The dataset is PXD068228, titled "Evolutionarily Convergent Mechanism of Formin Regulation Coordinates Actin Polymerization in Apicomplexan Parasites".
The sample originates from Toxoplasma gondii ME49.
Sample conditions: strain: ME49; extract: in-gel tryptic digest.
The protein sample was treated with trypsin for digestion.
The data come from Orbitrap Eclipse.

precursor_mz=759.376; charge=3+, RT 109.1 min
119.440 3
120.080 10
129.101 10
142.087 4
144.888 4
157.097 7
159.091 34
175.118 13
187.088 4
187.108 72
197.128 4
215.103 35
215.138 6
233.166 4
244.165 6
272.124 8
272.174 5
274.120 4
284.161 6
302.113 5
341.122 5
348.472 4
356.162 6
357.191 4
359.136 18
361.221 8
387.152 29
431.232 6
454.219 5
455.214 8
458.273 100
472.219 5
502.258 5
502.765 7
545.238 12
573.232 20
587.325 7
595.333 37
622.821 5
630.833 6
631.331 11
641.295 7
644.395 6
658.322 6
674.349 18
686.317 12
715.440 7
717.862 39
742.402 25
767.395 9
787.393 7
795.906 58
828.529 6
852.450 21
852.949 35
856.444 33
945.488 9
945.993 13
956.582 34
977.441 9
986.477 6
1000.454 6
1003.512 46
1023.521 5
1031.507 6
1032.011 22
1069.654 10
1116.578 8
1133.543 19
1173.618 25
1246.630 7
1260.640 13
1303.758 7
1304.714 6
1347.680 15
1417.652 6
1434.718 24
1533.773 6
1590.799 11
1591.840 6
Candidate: DVGDWLGVSSSGLFNFHPSVR (99%)
PTMs: none
Molecular formula: C103H150N28O31
Calculated monoisotopic mass: 2275.1022 Da
Explained intensity: 76%
From protein: Activating signal cointegrator 1 complex subunit 3 family 1 ASCC3L1, putative (TGME49_223390, S8G5E6)
Organism: Toxoplasma gondii
Order taken from the database: D1-V2, G12-L13, S19-V20
Fragment assignments: F immonium at 120.080; internal VG-CO at 129.101; internal VG at 157.097; W immonium at 159.091; y1 at 175.118; a2 at 187.108; b2 at 215.103; b3 at 272.124; internal DW-CO at 274.120; internal PSV at 284.161; internal DW at 302.113; internal WLG at 357.191; internal GDW at 359.136; y3 at 361.221; b4 at 387.152; y4 at 458.273; internal GDWL at 472.219; y8++ at 502.258; a5 at 545.238; b5 at 573.232; y5 at 595.333; y11++ at 630.833; a6 at 658.322; y12++ at 674.349; b6 at 686.317; y13++ at 717.862; y6 at 742.402; y14++ at 767.395; y15-NH3++ at 787.393; y15++ at 795.906; y16++ at 852.450; y16++ M+1 at 852.949; y7 at 856.444; y17++ at 945.488; y17++ M+1 at 945.993; y8-NH3 at 986.477; y8 at 1003.512; y19++ at 1031.507; y10 at 1173.618; y11 at 1260.640; y12 at 1347.680; y13 at 1434.718; y14 at 1533.773; y15 at 1590.799